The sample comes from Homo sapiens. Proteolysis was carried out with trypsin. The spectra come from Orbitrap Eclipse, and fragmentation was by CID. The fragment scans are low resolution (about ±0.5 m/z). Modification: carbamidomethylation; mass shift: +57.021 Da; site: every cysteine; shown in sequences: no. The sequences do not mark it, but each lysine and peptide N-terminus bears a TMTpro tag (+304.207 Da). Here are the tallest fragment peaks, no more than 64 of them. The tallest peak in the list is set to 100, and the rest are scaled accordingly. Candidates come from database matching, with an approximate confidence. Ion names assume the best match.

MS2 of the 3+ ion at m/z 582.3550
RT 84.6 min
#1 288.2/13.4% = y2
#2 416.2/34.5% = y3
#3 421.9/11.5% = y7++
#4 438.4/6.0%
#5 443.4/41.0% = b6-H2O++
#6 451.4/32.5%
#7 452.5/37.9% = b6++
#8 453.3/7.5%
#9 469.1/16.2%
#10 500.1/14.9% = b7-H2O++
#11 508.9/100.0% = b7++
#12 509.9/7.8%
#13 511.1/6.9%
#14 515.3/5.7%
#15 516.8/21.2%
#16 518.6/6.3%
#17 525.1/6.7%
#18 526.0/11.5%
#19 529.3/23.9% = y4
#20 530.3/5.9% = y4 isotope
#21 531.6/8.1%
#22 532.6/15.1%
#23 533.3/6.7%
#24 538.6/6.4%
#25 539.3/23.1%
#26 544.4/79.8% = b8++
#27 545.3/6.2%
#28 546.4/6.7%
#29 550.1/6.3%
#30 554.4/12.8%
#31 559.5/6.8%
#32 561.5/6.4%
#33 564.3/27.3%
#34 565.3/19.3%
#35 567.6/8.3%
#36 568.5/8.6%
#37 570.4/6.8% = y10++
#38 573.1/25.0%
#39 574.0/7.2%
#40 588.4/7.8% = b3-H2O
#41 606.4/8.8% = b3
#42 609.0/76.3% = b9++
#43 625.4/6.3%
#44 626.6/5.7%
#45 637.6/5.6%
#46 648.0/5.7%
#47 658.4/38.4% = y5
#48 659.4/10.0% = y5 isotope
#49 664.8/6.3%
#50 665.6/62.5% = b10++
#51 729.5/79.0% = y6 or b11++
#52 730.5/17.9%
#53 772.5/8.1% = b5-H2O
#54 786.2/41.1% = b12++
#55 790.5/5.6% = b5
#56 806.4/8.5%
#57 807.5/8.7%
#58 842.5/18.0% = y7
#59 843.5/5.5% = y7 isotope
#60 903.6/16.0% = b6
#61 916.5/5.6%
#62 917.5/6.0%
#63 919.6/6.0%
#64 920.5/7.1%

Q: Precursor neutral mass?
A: 1744.043 Da, the result of (m/z minus 1.00728) times 3.

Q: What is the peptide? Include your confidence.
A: TLSPSILAELQLR (confidence 0.99)

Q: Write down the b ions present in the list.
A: b3, b5, b6, b7, b8, b9, b10 and b12.